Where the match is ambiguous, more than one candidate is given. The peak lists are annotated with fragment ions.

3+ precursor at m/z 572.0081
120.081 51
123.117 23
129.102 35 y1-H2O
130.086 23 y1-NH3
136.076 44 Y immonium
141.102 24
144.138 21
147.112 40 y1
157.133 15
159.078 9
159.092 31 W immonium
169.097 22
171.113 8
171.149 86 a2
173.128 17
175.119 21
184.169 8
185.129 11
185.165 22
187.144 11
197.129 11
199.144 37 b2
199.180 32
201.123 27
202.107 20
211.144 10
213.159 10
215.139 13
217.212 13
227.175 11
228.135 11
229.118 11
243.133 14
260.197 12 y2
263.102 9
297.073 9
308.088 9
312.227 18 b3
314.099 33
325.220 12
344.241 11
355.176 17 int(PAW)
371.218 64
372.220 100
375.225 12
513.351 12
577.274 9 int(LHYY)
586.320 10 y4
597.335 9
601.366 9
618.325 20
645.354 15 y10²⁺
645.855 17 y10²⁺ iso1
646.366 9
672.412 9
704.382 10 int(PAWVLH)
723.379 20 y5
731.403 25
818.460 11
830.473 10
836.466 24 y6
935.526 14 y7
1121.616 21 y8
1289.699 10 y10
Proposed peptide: VVLLPAWVLHYYLK (confidence 0.99)
Modified residues: none
Elemental formula: C88H132N18O17
Calculated monoisotopic mass: 1713.0018 Da
Mass error: +0.4 ppm
Backbone bonds with an ion: 10 of 13
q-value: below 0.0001
Protein: NADH dehydrogenase [ubiquinone] 1 beta subcomplex subunit 6 (ndufb6, Q6PBJ6)
Protein's organism: Danio rerio

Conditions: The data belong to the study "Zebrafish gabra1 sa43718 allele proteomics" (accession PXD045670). The material is from Danio rerio. Experimental condition: material: whole brain homogenate. The protease used was trypsin. Instrument for these spectra: Q Exactive.